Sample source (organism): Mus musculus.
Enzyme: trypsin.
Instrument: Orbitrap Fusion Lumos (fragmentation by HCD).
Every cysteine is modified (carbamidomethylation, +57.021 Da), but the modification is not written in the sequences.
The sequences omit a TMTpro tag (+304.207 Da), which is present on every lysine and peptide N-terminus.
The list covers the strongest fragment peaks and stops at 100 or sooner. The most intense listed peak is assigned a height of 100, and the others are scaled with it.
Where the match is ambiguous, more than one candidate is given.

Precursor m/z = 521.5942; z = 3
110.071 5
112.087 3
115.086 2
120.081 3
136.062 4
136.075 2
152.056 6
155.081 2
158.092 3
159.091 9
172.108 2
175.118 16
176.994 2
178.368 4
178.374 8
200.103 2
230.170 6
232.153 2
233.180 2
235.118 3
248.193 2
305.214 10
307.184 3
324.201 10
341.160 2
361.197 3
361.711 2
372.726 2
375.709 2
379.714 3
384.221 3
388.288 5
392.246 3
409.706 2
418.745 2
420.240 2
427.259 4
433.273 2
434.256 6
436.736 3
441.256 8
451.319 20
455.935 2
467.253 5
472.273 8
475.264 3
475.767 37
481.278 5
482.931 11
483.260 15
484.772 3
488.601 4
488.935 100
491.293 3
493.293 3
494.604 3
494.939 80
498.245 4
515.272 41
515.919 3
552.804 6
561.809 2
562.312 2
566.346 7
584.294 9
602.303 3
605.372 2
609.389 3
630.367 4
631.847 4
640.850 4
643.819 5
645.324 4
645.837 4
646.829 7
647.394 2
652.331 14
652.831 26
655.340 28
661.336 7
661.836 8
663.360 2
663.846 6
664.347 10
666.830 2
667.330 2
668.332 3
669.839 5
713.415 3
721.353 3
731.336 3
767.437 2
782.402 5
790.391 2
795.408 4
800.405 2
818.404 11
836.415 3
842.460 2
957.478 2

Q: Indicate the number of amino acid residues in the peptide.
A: It contains 9 residues.

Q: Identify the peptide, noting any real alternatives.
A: WRPHS[Phospho]PGWR [confident]

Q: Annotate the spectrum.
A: 488.94: p-H3PO4+++; 515.27: y4; 475.77: b5-H3PO4++; 175.12: y1; 818.40: y7-H3PO4; 305.21: cleaved tag; 324.20: b2++; 159.09: Imm-W; 584.29: y5-H3PO4; 441.26: b4++; 552.80: b7-H3PO4++; 110.07: Imm-H; 630.37: b2-NH3; 498.25: y4-NH3; 645.84: b8-H3PO4++; 158.09: y1-NH3; 112.09: Imm-R-NH3; 515.92: p-NH3+++; 491.29: b1; 721.35: y6-H3PO4; 361.20: y2; 409.71: y7-H3PO4++; 372.73: b3++; 647.39: b2; 341.16: internal-PGW

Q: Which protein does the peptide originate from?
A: GRB10 interacting GYF protein 2 (Gigyf2, G3UYG6), residues 233 to 241.